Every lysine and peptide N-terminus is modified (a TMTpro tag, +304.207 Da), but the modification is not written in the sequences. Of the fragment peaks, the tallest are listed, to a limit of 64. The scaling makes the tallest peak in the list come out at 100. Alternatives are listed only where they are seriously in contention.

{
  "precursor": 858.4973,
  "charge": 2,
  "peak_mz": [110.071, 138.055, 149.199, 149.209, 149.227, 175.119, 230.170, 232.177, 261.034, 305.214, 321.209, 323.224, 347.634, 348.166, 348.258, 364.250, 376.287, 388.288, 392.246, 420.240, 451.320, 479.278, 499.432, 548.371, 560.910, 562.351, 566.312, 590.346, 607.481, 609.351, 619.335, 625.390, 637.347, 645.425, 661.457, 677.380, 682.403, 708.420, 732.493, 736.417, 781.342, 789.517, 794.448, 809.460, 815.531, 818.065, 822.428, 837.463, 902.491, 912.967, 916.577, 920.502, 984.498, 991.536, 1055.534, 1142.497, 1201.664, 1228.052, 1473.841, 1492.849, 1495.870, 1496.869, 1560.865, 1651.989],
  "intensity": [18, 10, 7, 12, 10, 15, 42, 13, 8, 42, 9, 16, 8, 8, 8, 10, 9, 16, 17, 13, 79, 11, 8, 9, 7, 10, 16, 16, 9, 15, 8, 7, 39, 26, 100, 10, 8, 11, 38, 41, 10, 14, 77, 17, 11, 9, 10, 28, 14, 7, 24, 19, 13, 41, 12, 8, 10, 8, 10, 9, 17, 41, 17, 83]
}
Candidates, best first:
1. SSSAVTM(+15.99)APIK (confidence 99%)
Modifications: oxidation on M7
Molecular formula: C62[13C]14H132N14[15N]4O23S
Precursor error: +0.9 ppm
Cleavages seen: 9 of 10
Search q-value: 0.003
Protein match: Peroxiredoxin-5, mitochondrial (Prdx5, P99029)
Residues: 43-53
Organism: Mus musculus
Observed mass: 1714.980 Da
Stretches of unproven order: P9-I10
Ions assigned: {"intact tag": 305.214, "a(1)": 364.250, "b(1)": 392.246, "y(1)": 451.320, "b(2)": 479.278, "b(3)": 566.312, "a(4)": 609.351, "b(4)-H2O": 619.335, "b(4)": 637.347, "y(3)": 661.457, "a(5)": 708.420, "y(4)": 732.493, "b(5)": 736.417, "y(5)-CH4SO": 815.531, "b(6)": 837.463, "y(6)-CH4SO": 916.577, "b(7)-CH4SO": 920.502, "b(7)": 984.498, "b(8)-CH4SO": 991.536, "b(8)": 1055.534}

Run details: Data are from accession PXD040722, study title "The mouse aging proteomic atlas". The sample was prepared from Mus musculus. The sample: strain: C57BL/6J; genotype: wild type; mixed in run: ages 6, 15, 24 and 30 months. Protein cleavage by trypsin. The instrument in this experiment was Orbitrap Fusion Lumos.